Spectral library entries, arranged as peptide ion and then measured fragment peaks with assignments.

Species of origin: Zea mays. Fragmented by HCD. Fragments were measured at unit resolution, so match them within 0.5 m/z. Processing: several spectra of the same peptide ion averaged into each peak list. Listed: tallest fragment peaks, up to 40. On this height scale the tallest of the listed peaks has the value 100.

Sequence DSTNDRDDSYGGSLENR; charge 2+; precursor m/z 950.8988
129.43   8, 175.07   13 = a2 or y1, 289.24   16 = y2,
478.38   10, 685.02   48 = y12(2+), 715.09   6,
732.54   10 = y7, 733.49   7, 734.46   6,
742.51   7, 755.64   13, 756.48   10,
766.16   12, 790.62   9 = y14-18(2+), 800.55   8,
801.72   7, 804.36   15 = b7, 821.60   6,
822.67   6, 841.41   7, 845.62   8,
853.66   11, 854.58   16, 885.38   6,
893.69   100 = y16(2+), 895.47   7 = y8, 907.49   7,
918.52   24, 919.45   28 = b8, 920.43   13 = b8 M+1,
933.27   22, 934.46   10, 942.26   52 = prec-18(2+),
942.95   18, 953.41   6, 982.57   28 = y9,
983.49   11 = y9 M+1, 1097.60   9 = y10, 1098.71   6 = y10 M+1,
1612.77   7 = b15
ID confidence: firm, 99%